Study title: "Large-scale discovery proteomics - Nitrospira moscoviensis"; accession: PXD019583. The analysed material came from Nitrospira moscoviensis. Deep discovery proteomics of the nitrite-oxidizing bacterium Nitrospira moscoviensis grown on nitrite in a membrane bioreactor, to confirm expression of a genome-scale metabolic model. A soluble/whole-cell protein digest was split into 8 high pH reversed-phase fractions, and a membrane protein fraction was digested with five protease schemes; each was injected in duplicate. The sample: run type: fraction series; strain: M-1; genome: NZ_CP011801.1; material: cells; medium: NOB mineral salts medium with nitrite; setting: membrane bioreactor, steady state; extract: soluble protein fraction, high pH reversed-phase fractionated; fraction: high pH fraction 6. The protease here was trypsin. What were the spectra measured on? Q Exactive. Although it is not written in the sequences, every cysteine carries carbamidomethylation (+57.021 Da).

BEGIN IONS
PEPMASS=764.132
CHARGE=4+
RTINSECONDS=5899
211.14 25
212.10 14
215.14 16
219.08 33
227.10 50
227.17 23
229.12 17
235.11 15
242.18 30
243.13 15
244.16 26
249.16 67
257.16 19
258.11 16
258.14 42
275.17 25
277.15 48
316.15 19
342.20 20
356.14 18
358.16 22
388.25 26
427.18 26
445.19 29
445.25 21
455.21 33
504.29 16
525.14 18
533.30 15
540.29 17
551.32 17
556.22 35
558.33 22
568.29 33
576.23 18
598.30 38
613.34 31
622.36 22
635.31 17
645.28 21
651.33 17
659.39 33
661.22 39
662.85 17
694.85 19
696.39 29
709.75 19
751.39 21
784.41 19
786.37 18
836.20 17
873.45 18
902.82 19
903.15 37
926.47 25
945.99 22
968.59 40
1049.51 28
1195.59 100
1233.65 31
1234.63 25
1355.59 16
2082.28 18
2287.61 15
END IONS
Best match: SMQSDLEMLKPVEELKPEEFAAYIQK (confidence 0.90)
Calculated monoisotopic mass: 3052.5137 Da; Explained intensity: 31%; Backbone bonds with an ion: 7 of 25; Source protein: AmmeMemoRadiSam system protein B (NITMOv2_3296, A0A0K2GFQ7); Location: 338-363; Precursor neutral mass: 3052.499 Da
Peak identities: 275.17 = y2, 388.25 = y3, 551.32 = y4, 622.36 = y5, 1195.59 = y10, 598.30 = y10++, 945.99 = y16++, 219.08 = b2, 257.16 = y2-H2O, 258.14 = y2-NH3, 316.15 = int. SDL, 356.14 = int. PEE, 358.16 = int. DLE, 445.19 = int. SDLE, 455.21 = int. PVEE, 645.28 = int. PEEFAA, 696.39 = int. PVEELK